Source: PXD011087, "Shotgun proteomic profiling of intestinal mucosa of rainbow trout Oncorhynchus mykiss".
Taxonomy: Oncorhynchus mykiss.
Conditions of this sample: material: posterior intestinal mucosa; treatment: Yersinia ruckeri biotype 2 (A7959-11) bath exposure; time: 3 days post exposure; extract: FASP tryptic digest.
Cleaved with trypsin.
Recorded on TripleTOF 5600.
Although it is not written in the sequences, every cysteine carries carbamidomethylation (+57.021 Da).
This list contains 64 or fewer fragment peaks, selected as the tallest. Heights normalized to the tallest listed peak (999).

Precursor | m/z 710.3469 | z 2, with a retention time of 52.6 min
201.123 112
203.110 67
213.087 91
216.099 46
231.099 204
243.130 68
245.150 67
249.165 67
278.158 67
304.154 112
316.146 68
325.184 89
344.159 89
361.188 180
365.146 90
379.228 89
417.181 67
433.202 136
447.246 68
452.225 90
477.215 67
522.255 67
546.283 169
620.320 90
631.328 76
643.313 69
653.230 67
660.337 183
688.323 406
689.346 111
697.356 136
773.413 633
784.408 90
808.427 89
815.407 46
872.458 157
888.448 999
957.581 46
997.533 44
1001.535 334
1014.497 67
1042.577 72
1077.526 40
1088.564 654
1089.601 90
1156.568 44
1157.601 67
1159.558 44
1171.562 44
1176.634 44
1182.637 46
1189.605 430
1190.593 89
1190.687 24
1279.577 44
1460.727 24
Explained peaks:
546.283,y_4
660.337,y_5 +N
773.413,y_6 +L
888.448,y_7 +D
1001.535,y_8 +L
1088.564,y_9 +S
1189.605,y_10 +T
231.099,b_2 +ET
643.313,y_5-NH3
213.087,b_2-H2O
304.154,a_3
201.123,int SL
Putative peptide: ETTSLDLNELER
Confidence: 99%
Alternative assignments: none
Modified residues: none; Error: -6.8 ppm; Explained intensity: 53%; Cleavages seen: 7 of 11; Order not fixed by the main ion series: E1-T2, E9-R12